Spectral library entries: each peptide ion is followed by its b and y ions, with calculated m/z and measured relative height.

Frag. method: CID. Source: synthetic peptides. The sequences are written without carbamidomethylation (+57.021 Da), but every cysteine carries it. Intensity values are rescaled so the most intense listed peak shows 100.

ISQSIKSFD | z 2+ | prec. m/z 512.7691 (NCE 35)
696.356  100 "y(6)";
496.240  78 "y(4)";
412.711  75 "y(7) 2+";
824.415  54 "y(7)";
911.447  45 "y(8)";
609.324  37 "y(5)";
891.493  35 "b(8)";
446.250  31 "b(8) 2+";
456.227  31 "y(8) 2+";
201.123  22 "b(2)";
329.182  19 "b(3)";
416.214  18 "b(4)";
529.298  14 "b(5)";
657.393  14 "b(6)";
744.425  14 "b(7)";
368.145  9 "y(3)";
281.113  8 "y(2)"

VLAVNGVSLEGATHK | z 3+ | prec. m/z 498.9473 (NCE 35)
642.321  100 "y(6)";
641.841  62 "y(13) 2+";
698.383  25 "y(14) 2+";
213.160  23 "b(2)";
606.323  13 "y(12) 2+";
556.788  6 "y(11) 2+";
284.197  4 "b(3)";
842.437  3 "y(8)";
513.278  2 "y(5)";
383.265  1 "b(4)"

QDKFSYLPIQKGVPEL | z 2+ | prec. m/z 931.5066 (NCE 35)
980.578  100 "y(9)";
358.197  63 "y(3)";
1504.816  62 "b(13)";
865.959  52 "b(15) 2+";
882.436  25 "b(7)";
1093.662  24 "y(10)";
801.438  21 "b(14) 2+";
809.964  19 "y(14) 2+";
752.912  18 "b(13) 2+";
883.525  17 "y(8)";
642.382  11 "y(6)";
1343.757  11 "y(12)";
770.441  8 "y(7)";
867.477  8 "y(15) 2+";
1490.825  8 "y(13)";
1256.725  6 "y(11)";
769.352  5 "b(6)";
1348.726  5 "b(11)";
606.288  4 "b(5)";
1092.572  4 "b(9)";
372.188  2 "b(3)";
457.266  2 "y(4)";
514.287  2 "y(5)";
519.256  2 "b(4)";
628.866  2 "y(11) 2+";
703.377  2 "b(12) 2+";
745.916  2 "y(13) 2+";
979.488  2 "b(8)";
1220.631  2 "b(10)";
672.382  1 "y(12) 2+";
1405.747  1 "b(12)"

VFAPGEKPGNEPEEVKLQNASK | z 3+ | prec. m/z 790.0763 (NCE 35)
1026.024  100 "y(19) 2+";
1061.542  37 "y(20) 2+";
820.418  24 "y(15) 2+";
621.838  19 "y(11) 2+";
884.465  10 "y(16) 2+";
660.367  9 "y(6)";
771.892  8 "y(14) 2+";
977.497  8 "y(18) 2+";
1016.573  6 "y(9)";
1126.553  6 "b(11)";
247.144  4 "b(2)";
1135.077  4 "y(21) 2+";
1242.669  4 "y(11)";
318.181  3 "b(3)";
887.531  3 "y(8)";
444.269  2 "y(8) 2+";
547.283  2 "y(5)";
676.828  2 "b(13) 2+";
686.359  2 "y(12) 2+";
729.393  2 "b(7)";
741.349  2 "b(14) 2+";
743.381  2 "y(13) 2+";
911.473  2 "b(17) 2+";
948.987  2 "y(17) 2+";
975.502  2 "b(18) 2+";
997.510  2 "b(10)";
1032.523  2 "b(19) 2+";
1068.042  2 "b(20) 2+";
1111.558  2 "b(21) 2+";
1639.829  2 "y(15)";
419.225  1 "y(4)";
508.790  1 "y(9) 2+";
601.298  1 "b(6)";
612.306  1 "b(12) 2+"

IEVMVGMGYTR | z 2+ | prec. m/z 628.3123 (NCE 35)
684.313  100 "y(6)";
1013.491  47 "y(9)";
572.311  44 "b(5)";
783.382  38 "y(7)";
914.422  32 "y(8)";
496.251  27 "y(4)";
243.134  20 "b(2)";
342.202  19 "b(3)";
760.373  16 "b(7)";
473.243  15 "b(4)";
507.249  14 "y(9) 2+";
439.230  9 "y(3)";
817.395  7 "b(8)";
980.458  5 "b(9)";
276.167  4 "y(2)";
1081.506  3 "b(10)";
1142.533  1 "y(10)"

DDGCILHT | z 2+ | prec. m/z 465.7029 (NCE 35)
700.345  100 "y(6)";
370.208  72 "y(3)";
448.113  62 "b(4)";
257.124  61 "y(2)";
483.293  59 "y(4)";
231.061  43 "b(2)";
674.281  35 "b(6)";
561.197  25 "b(5)";
643.323  19 "y(5)";
406.174  18 "b(7) 2+";
408.189  17 "y(7) 2+";
811.340  12 "b(7)";
288.083  9 "b(3)";
350.676  9 "y(6) 2+";
322.165  3 "y(5) 2+"

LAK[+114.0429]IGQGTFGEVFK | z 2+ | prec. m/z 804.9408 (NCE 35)
1069.531  100 "y(10)";
712.880  60 "y(12) 2+";
1182.615  52 "y(11)";
427.266  39 "b(3)";
540.350  35 "b(4)";
884.451  34 "y(8)";
748.399  17 "y(13) 2+";
725.430  13 "b(6)";
726.382  13 "y(6)";
579.314  11 "y(5)";
1012.510  9 "y(9)";
1315.700  8 "b(12)";
393.250  6 "y(3)";
597.372  6 "b(5)";
827.430  6 "y(7)";
294.181  5 "y(2)";
522.292  5 "y(4)";
782.452  5 "b(7)";
1030.568  5 "b(9)";
883.500  4 "b(8)";
1216.632  4 "b(11)";
1462.769  4 "b(13)";
731.888  2 "b(13) 2+";
1087.589  2 "b(10)";
391.730  1 "b(7) 2+";
658.354  1 "b(12) 2+"

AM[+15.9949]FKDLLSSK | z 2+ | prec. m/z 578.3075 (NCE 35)
937.535  100 "y(8)";
547.345  69 "y(5)";
662.372  44 "y(6)";
321.177  38 "y(3)";
609.270  38 "b(5)";
790.467  38 "y(7)";
542.789  31 "y(9) 2+";
469.271  25 "y(8) 2+";
835.438  25 "b(7)";
219.080  19 "b(2)";
234.145  12 "y(2)";
366.148  12 "b(3)";
434.261  12 "y(4)";
722.354  12 "b(6)";
922.470  12 "b(8)";
1009.502  12 "b(9)"

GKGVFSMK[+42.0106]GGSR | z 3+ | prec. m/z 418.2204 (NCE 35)
376.194  100 "y(4)";
439.234  53 "b(8) 2+";
456.224  36 "y(8) 2+";
273.653  30 "y(5) 2+";
382.690  30 "y(7) 2+";
546.299  26 "y(5)";
339.174  22 "y(6) 2+";
319.172  14 "y(3)";
342.214  14 "b(4)";
489.282  13 "b(5)";
576.314  13 "b(6)";
354.181  11 "b(7) 2+";
707.354  11 "b(7)";
467.744  10 "b(9) 2+";
534.269  9 "y(10) 2+";
188.601  4 "y(4) 2+";
175.119  3 "y(1)";
186.124  3 "b(2)";
496.255  3 "b(10) 2+";
505.758  3 "y(9) 2+";
262.151  2 "y(2)";
288.661  2 "b(6) 2+";
539.771  2 "b(11) 2+";
677.340  2 "y(6)";
243.145  1 "b(3)";
877.460  1 "b(8)"